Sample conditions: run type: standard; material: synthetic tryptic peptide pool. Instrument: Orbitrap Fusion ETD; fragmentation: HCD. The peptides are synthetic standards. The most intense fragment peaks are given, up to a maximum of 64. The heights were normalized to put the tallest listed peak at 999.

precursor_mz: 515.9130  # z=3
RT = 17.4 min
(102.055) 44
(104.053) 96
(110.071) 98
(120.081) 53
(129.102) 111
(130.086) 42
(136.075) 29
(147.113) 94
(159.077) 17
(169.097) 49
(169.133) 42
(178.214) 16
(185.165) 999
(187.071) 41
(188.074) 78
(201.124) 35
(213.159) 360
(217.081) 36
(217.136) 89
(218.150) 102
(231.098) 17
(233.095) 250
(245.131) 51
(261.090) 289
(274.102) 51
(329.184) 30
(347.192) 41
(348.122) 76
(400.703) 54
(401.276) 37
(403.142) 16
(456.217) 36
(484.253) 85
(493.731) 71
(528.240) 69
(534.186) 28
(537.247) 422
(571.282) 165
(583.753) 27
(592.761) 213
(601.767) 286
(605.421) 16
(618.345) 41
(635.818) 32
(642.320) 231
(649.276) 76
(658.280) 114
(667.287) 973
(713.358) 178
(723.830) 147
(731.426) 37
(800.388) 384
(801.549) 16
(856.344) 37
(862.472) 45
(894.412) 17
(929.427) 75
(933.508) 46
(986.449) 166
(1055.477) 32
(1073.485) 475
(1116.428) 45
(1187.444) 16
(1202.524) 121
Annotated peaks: {"y1 +K": 147.113, "y2 +A": 218.150, "y3 +E": 347.192, "y4 +H": 484.253, "y5 +S": 571.282, "y6 +A": 642.320, "y7 +A": 713.358, "y8 +S": 800.388, "y9 +E": 929.427, "y10 +G": 986.449, "y10(2+)": 493.731, "y11 +S": 1073.485, "y11(2+)": 537.247, "y12 +E": 1202.524, "y12(2+)": 601.767, "y13(2+) +M": 667.287, "y14(2+) +I": 723.830, "b2 +VI": 213.159, "y1-18": 129.102, "y1-17": 130.086, "y2-17": 201.124, "y3-18": 329.184, "y9-18(2+)": 456.217, "y11-18": 1055.477, "y11-18(2+)": 528.240, "y12-18(2+)": 592.761, "y13-18(2+)": 658.280, "a2": 185.165, "int SA": 159.077, "int GE": 187.071, "int ES": 217.081, "int IM-28": 217.136, "int ME-28": 233.095, "int IM": 245.131, "int ME": 261.090, "int ESG": 274.102, "int MES": 348.122, "int ESGE": 403.142, "imm. E": 102.055, "imm. M": 104.053, "imm. H": 110.071}
Peptide: VIMESGESAASHEAK
Assignment confidence: 0.99
PTMs: none; Calculated monoisotopic mass: 1544.7141 Da; Precursor error: +2.0 ppm; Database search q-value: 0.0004; Residues whose order the peaks leave open: none